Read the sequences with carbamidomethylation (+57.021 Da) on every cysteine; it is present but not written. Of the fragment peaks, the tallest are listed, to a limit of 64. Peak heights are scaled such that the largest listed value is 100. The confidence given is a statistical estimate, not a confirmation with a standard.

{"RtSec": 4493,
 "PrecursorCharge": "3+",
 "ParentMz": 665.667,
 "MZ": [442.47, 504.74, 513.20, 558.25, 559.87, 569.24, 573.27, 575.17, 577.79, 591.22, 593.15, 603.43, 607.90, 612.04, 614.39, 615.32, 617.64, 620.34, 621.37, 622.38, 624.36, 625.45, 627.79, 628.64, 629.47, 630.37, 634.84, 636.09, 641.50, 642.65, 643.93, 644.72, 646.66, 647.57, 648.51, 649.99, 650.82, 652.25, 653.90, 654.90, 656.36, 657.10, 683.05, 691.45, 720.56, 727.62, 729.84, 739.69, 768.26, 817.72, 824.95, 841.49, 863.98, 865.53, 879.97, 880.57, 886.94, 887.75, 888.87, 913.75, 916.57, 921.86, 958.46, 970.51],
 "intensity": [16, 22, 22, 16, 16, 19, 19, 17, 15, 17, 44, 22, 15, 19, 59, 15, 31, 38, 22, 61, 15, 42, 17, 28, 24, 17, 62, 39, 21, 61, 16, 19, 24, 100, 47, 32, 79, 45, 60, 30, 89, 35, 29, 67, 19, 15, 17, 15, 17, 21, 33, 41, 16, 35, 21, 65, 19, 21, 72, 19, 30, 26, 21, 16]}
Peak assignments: y5 = 614.39; y6 +L = 727.62; y7 +N = 841.49; y8 +E = 970.51; y12(2+) = 768.26; y13(2+) +N = 824.95; y14(2+) +Q = 888.87; y14(3+) = 593.15; b8(2+) = 513.20; b9(2+) +E = 577.79; b10(2+) +N = 634.84; b11(2+) +L = 691.45; b14(2+) +SNF = 865.53; b15(2+) +I = 921.86; y5+i = 615.32
Putative peptide: SMQNWHQLENLSNFIK[Label:13C(6)]
Reliability: 0.99
Cleavages seen: 9 of 15
Organism: Mus musculus
Precursor neutral mass: 1993.979 Da
Residues the ladder does not order: S1-M2, W5-L8, S12-F14

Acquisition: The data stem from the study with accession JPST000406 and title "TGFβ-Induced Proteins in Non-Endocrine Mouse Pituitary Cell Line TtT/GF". Sample: Mus musculus. Conditions of this sample: strain: TtT/GF; material: cultured cells; silac mix: vehicle (light) and TGFβ (heavy); fraction: fraction 14. Protein cleavage by trypsin. Instrument | LTQ Orbitrap. Fragments were measured at unit resolution, so match them within 0.5 m/z.